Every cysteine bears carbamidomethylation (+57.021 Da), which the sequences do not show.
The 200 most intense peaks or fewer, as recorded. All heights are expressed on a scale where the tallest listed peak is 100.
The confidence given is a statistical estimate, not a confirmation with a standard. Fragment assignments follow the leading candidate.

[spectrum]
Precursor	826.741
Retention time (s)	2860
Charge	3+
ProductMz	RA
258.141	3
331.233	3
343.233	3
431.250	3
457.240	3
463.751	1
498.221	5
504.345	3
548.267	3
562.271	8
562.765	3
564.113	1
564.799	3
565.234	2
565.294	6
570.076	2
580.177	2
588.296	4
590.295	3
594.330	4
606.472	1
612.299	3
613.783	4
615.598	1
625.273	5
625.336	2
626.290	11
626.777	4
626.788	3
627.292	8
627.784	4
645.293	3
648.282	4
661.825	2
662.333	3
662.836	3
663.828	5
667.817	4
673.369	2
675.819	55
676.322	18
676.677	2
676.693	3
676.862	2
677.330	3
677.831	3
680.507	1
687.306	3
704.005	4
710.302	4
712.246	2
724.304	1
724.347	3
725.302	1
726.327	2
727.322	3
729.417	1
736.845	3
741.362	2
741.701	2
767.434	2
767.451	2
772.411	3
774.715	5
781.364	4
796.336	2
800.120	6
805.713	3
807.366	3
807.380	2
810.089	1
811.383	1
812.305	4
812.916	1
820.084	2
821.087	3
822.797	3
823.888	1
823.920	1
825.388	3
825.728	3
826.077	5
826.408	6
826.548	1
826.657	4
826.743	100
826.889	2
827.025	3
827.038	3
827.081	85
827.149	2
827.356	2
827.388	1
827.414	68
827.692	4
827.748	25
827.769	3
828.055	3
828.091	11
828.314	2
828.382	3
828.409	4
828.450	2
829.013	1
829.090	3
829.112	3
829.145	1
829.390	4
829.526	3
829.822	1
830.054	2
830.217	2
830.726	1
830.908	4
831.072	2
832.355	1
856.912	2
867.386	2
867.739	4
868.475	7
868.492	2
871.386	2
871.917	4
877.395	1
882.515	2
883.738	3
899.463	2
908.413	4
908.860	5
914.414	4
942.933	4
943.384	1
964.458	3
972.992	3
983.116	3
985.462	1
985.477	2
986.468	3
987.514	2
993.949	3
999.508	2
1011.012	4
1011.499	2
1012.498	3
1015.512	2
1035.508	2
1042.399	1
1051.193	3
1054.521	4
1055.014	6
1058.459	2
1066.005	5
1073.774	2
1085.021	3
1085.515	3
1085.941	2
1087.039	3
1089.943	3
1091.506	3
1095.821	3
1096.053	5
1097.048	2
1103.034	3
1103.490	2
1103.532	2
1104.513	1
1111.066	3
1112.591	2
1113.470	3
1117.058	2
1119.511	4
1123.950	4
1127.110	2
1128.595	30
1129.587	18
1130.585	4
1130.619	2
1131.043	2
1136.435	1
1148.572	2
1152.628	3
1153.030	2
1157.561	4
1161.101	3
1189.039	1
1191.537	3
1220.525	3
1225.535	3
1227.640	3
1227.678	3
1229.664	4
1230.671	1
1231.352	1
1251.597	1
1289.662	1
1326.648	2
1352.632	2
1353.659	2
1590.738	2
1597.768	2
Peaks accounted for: 258.141 is b3, 331.233 is y3, 564.799 is y10(2+), 626.290 is b11(2+), 626.788 is b11(2+)+i, 675.819 is b12(2+), 676.322 is b12(2+)+i, 724.347 is b13(2+), 767.434 is y7, 821.087 is precursor-17(3+), 826.743 is precursor(3+), 868.475 is y8, 985.477 is b9, 1054.521 is y18(2+), 1055.014 is y18(2+)+i, 1066.005 is b19-17(2+), 1104.513 is b10-18, 1111.066 is y19(2+), 1128.595 is y10, 1131.043 is b20(2+), 1157.561 is b21-18(2+), 1227.678 is y11, 1251.597 is b11
Proposed sequence: SGIINHEAYHEVPYTTSFTLAK
Confidence: highly likely
Other candidates: none found
Mods: none; Molecular formula: C113H168N28O35; Intensity explained: 29%; From protein: Serine/threonine-protein kinase Nek9 (NEK9, Q8TD19); Species: Homo sapiens; Cleavage: one end was not made by the enzyme; Residues the ladder does not order: S1-I3, N5-Y9, H10-E11, T16-T19, A21-K22

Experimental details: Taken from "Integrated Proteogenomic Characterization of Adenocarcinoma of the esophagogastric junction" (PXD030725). Organism(s): Homo sapiens. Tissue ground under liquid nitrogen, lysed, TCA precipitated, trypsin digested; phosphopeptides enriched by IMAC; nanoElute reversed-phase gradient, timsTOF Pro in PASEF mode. enzyme=trypsin.